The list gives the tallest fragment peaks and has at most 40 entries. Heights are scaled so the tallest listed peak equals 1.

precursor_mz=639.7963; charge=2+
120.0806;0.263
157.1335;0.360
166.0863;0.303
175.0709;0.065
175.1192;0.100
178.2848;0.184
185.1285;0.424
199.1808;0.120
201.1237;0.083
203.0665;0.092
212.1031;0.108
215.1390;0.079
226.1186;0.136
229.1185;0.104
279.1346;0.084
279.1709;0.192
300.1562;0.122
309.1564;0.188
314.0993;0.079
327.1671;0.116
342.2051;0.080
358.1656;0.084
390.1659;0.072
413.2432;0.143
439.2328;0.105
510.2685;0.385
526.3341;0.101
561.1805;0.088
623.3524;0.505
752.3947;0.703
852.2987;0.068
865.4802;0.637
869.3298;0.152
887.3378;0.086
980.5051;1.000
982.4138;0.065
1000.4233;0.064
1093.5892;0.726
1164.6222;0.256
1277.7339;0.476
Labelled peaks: y1 166.09 | y2 279.17 | b2 203.07 | b5 561.18 | b8 887.34 | b9 1000.42 | b3-18 314.10 | b8-18 869.33 | b9-18 982.41 | a2 175.07 | imm(F) 120.08
Shortlist: {"DSEDNPQTLLF": "99%"}
Chemical formula: C55H83N13O22; Calculated mass: 1277.5776 Da; Precursor mass error: +0.4 ppm; Peptide ends: one end was not made by the enzyme; Order taken from the database: D1-S2, E3-N5, P6-T8

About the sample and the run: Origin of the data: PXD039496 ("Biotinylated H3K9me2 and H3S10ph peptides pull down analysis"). The material is from Mus musculus. Mouse spermatogonial stem cells were differentiated in vitro for 48 h by co-culture with testicular somatic cells, and lysates were used for pull-down with biotinylated histone H3 peptides. Unmodified H3, H3K9me2 and H3S10ph peptide baits (three replicates each) were compared to identify modification-specific binding proteins. Protease for the digest: trypsin. The peptides were measured on Orbitrap Fusion Lumos. The software merged each recognised isotope cluster into one peak at charge 1.